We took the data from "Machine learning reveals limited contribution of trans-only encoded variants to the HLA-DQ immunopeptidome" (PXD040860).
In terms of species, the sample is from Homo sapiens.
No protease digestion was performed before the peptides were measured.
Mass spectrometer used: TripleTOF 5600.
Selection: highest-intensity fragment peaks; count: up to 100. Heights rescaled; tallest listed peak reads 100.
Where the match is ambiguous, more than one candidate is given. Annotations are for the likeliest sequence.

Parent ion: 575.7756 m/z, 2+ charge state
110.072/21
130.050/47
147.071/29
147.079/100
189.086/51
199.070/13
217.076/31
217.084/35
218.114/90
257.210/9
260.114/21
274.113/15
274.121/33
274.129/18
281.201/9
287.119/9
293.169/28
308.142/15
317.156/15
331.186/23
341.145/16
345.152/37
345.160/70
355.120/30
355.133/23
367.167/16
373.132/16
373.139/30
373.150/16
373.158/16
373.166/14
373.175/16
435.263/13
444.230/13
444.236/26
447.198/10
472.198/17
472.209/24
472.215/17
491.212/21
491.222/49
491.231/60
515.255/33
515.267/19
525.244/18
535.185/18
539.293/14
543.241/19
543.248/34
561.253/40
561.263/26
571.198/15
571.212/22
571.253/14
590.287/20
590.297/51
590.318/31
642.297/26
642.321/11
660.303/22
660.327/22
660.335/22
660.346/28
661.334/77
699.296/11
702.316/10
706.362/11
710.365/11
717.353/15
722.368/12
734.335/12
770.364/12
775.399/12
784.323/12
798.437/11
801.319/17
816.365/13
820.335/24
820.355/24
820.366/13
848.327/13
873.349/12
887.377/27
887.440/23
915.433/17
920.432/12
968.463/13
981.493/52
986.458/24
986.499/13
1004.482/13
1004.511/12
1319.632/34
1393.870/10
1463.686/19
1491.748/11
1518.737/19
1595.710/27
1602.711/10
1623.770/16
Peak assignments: 147.079 is y1 +Q; 218.114 is y2 +A; 491.231 is y5 +GCL; 590.297 is y6 +V; 661.334 is y7 +A; 217.084 is b2 +DT; 561.253 is b6; 660.327 is b7 +V; 717.353 is b8 +G; 820.355 is b9 +C; 1004.482 is b11 +LA; 130.050 is y1-NH3; 199.070 is b2-H2O; 373.132 is b4-H2O; 472.209 is b5-H2O; 543.241 is b6-H2O; 642.321 is b7-H2O; 915.433 is b10-H2O; 986.458 is b11-H2O; 189.086 is a2; 274.121 is internal-GCL; 345.160 is internal-GCLA
Shortlist:
#1 DTSSVAVGCLAQ (prob. 0.99)
Modified residues: none | Calculated monoisotopic mass: 1149.5336 Da | Explained intensity: 36% | Source protein: Immunoglobulin heavy constant mu (IGHM, P01871) | Precursor neutral mass: 1149.537 Da | Order taken from the database: D1-T2, S3-V5